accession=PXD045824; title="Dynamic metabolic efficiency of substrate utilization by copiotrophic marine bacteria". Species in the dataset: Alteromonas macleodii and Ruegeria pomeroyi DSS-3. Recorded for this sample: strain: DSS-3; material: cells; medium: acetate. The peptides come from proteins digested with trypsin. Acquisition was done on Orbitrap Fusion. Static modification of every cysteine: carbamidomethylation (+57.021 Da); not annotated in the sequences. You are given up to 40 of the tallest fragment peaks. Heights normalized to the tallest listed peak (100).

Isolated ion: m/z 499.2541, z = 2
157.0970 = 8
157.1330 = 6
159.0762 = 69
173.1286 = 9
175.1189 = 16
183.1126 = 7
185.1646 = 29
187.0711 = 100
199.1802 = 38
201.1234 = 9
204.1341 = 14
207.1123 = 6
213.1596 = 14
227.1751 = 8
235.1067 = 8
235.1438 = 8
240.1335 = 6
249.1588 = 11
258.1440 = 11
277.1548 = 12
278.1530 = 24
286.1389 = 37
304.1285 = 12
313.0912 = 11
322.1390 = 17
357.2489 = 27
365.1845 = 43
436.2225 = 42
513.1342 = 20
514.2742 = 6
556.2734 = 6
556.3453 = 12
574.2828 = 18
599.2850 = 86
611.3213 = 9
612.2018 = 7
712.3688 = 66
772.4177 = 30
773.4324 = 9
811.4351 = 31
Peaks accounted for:
mz,ion
159.0762,a2
185.1646,int VL-CO
187.0711,b2
207.1123,int YA-CO
213.1596,int VL
235.1067,int YA
249.1588,int LY-CO
258.1440,a3
277.1548,int LY
278.1530,y2
286.1389,b3
304.1285,int YAS-H2O
322.1390,int YAS
365.1845,y3
436.2225,y4
599.2850,y5
712.3688,y6
811.4351,y7
Potential peptides:
  GEVLYASMK (prob. 0.99)
Calculated monoisotopic mass: 996.4950 Da
Error: -1.4 ppm
Matched intensity: 69%
Bond coverage: 6 of 8
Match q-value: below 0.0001
Protein match: Kinase, pfkB family (SPO3582, Q5LMI1)
Location: 43-51